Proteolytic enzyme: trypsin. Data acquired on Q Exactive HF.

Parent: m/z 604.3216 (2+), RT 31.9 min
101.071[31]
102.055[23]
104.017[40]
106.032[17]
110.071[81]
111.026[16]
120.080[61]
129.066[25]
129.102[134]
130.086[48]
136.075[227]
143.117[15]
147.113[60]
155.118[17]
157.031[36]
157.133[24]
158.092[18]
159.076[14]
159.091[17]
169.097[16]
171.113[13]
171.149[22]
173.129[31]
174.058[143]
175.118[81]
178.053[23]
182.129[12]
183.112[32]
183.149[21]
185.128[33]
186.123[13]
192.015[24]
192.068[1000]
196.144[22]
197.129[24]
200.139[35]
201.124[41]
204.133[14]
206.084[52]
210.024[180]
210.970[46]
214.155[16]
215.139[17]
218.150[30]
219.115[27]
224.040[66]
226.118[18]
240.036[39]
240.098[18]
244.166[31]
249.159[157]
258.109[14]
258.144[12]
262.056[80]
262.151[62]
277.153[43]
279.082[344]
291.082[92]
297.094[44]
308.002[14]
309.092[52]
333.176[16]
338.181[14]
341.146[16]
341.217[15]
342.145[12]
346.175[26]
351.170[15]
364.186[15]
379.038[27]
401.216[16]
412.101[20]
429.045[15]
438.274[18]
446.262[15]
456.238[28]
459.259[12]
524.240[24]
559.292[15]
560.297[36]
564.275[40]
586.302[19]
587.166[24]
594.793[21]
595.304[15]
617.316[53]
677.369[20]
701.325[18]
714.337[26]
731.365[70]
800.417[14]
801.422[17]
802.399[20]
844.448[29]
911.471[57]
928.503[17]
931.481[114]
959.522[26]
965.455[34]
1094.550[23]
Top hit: IYSINGNLDAK [0.98]
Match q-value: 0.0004 | Precursor neutral mass: 1206.629 Da
Interpreted peaks:
  129.10 y1-18
  130.09 y1-17
  136.08 imm. Y
  147.11 y1
  200.14 y2-18
  201.12 y2-17
  218.15 y2
  249.16 a2
  277.15 b2
  333.18 y3
  346.18 b3-18
  364.19 b3
  446.26 y4
  459.26 b4-18
  560.30 y5
  595.30 precursor-18^2+
  617.32 y6
  714.34 y7-17
  731.37 y7
  844.45 y8
  931.48 y9
  1094.55 y10